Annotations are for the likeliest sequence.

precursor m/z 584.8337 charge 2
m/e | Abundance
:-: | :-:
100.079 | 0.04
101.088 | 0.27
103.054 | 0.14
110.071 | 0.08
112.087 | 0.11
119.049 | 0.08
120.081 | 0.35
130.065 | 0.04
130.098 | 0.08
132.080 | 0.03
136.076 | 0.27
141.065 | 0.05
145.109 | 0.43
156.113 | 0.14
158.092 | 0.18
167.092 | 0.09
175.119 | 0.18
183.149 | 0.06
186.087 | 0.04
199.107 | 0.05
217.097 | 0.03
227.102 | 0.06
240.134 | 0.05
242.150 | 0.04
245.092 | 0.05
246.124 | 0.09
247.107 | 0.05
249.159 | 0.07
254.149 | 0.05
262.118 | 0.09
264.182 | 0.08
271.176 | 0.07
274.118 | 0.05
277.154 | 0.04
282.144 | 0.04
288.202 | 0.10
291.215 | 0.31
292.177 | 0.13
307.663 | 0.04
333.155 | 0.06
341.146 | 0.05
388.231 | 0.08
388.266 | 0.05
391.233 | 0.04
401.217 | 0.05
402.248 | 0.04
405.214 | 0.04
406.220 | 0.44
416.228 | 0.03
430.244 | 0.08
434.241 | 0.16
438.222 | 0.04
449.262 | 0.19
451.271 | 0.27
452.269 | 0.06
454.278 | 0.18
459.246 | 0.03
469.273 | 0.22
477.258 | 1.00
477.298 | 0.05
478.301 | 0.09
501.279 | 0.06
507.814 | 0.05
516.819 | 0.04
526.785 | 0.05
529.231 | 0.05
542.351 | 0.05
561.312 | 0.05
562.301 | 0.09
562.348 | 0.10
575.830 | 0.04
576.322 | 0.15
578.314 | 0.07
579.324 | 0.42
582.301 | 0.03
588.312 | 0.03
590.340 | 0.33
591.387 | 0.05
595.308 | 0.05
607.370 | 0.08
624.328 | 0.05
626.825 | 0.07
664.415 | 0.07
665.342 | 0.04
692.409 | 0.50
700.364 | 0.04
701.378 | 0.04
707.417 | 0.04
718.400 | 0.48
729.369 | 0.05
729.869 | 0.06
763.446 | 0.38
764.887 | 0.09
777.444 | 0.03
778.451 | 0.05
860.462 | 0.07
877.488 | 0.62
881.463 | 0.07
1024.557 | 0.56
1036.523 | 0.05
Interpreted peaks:
175.12 y1 +R
288.20 y2 +L
579.32 y4 +QY
692.41 y5 +L
763.45 y6 +A
877.49 y7 +N
292.18 b1 +(+144.10)-F
406.22 b2 +N
477.26 b3 +A
590.34 b4 +L
718.40 b5 +Q
881.46 b6 +Y
158.09 y1-NH3
271.18 y2-NH3
434.24 y3-NH3
561.31 y4-H2O
562.30 y4-NH3
860.46 y7-NH3
459.25 b3-H2O
701.38 b5-NH3
264.18 a1
449.26 a3
562.35 a4
575.83 parent-H2O++
576.32 parent-NH3++
186.09 int NA
242.15 int LQ
249.16 int YL-CO
277.15 int YL
405.21 int LQY
112.09 R-NH3 immonium
120.08 F immonium
136.08 Y immonium
145.11 tag ion
Sequence: (+144.10)-FNALQYLR
Match confidence: 0.99
Modifications: an iTRAQ 4-plex tag on the N-terminus
Elemental formula: C52[13C]3H85N14[15N]O13
Precursor error: +0.5 ppm
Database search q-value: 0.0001
Protein: Lumican (LUM, P51884)
Species: Homo sapiens
Neutral mass: 1167.653 Da
Order not shown by the fragments: none

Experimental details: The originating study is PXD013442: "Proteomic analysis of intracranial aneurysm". Origin (species): Homo sapiens. Recorded for this sample: material: brain vessel tissue; groups in itraq mix: control and three intracranial aneurysm subgroups (pooled). The peptides come from proteins digested with trypsin. Recorded with HCD fragmentation (instrument: LTQ Orbitrap).